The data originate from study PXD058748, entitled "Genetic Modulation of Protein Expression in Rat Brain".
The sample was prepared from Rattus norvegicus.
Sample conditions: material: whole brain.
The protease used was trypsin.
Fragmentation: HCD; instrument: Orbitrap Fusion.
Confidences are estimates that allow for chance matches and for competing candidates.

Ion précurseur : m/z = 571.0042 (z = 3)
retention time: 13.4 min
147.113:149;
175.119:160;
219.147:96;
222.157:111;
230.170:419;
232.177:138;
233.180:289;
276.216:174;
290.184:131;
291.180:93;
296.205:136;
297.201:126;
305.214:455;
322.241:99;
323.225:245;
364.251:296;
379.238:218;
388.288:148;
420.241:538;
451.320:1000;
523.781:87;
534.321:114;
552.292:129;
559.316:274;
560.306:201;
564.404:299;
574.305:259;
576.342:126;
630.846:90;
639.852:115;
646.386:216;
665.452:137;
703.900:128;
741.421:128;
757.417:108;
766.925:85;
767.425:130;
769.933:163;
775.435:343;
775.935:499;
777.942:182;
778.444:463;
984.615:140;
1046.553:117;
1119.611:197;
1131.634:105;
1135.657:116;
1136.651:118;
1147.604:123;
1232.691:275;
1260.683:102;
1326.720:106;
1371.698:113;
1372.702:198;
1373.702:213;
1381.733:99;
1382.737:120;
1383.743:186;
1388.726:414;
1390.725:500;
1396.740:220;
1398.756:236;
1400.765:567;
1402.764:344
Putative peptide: (tmtpro)-DRPTTGNTLK(tmtpro)
Chance of being right: 0.99
Modifications: a TMTpro tag on the N-terminus and a TMTpro tag on K10
Elemental formula: C61[13C]14H129N17[15N]4O23
Monoisotopic mass: 1709.9921 Da
Precursor mass error: -0.8 ppm
Matched intensity: 33%
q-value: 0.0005
Identified fragments: [(305.214, "cleaved tag"), (420.241, "b(1)+"), (451.320, "y(1)+"), (523.781, "b(7)++"), (559.316, "b(2)-NH3+"), (564.404, "y(2)+"), (574.305, "b(8)++"), (576.342, "b(2)+"), (630.846, "b(9)++"), (646.386, "y(9)++"), (665.452, "y(3)+"), (757.417, "b(4)-NH3+"), (1046.553, "b(7)+"), (1119.611, "a(8)+"), (1135.657, "y(8)+"), (1136.651, "y(8)+ iso1"), (1147.604, "b(8)+"), (1232.691, "a(9)+"), (1260.683, "b(9)+")]